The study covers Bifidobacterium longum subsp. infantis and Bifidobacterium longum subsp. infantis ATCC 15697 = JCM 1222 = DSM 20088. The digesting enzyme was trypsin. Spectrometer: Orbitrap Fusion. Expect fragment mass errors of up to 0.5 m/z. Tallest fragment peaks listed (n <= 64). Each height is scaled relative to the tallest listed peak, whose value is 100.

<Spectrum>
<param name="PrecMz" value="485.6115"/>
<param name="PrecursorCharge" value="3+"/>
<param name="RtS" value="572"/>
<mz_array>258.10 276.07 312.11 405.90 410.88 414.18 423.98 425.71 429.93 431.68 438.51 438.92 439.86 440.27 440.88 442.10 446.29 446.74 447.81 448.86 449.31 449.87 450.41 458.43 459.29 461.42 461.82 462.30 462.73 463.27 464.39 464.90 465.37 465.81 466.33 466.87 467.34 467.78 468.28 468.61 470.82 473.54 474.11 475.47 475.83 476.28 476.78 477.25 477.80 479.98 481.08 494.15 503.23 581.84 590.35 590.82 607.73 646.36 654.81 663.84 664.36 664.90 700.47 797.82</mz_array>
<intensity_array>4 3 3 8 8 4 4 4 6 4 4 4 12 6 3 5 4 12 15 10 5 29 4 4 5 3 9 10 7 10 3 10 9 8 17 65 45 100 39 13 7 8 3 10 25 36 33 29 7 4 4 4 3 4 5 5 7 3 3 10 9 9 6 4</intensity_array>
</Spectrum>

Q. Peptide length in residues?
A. It has 13 residues.

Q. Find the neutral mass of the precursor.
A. 1453.813 Da; that is (m/z − 1.00728) times 3.

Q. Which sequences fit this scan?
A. KKVEAAKPTPEEK (confidence 90%)

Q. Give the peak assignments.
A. y2 276.07; b4-H2O 467.34; y12²⁺ 663.84; y6 700.47

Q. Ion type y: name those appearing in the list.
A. y2, y6 and y12.

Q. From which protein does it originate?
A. Aldehyde-alcohol dehydrogenase (Blon_2241, B7GNE4, Bifidobacterium longum), residues 6 to 18.